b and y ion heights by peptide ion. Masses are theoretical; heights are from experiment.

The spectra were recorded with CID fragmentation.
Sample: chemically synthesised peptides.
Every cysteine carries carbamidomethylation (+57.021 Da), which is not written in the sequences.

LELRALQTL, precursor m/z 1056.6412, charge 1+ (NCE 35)
356.218 1 b3
361.208 1 y3
474.292 1 y4
512.319 3 b4
545.329 1 y5
583.356 1 b5
696.440 2 b6
701.430 7 y6
814.515 100 y7
824.499 3 b7
925.547 6 b8
943.557 27 y8

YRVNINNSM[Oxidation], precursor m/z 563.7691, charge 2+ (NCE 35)
166.053 8 y1
253.085 25 y2
267.145 1 b4^2
320.172 14 b2
367.128 15 y3
419.240 9 b3
437.730 2 b7^2
481.171 74 y4
481.246 74 b8^2
482.237 11 y8^2
533.283 24 b4
594.255 15 y5
646.367 100 b5
708.298 8 y6
760.410 32 b6
807.367 17 y7
874.453 42 b7
961.485 44 b8
963.468 1 y8

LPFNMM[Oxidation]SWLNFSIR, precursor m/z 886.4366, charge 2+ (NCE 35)
288.203 3 y2
358.213 5 b3
375.235 12 y3
468.259 3 y7^2
472.255 4 b4
522.303 36 y4
585.292 16 y9^2
603.296 3 b5
636.346 25 y5
650.812 7 y10^2
749.430 43 y6
781.368 27 y12^2
829.895 100 y13^2
837.363 13 b7
935.510 20 y7
1022.542 31 y8
1023.443 16 b8
1136.527 10 b9
1250.570 11 b10
1300.618 7 y10
1397.638 7 b11
1414.661 19 y11
1484.670 2 b12
1561.729 5 y12
1597.754 8 b13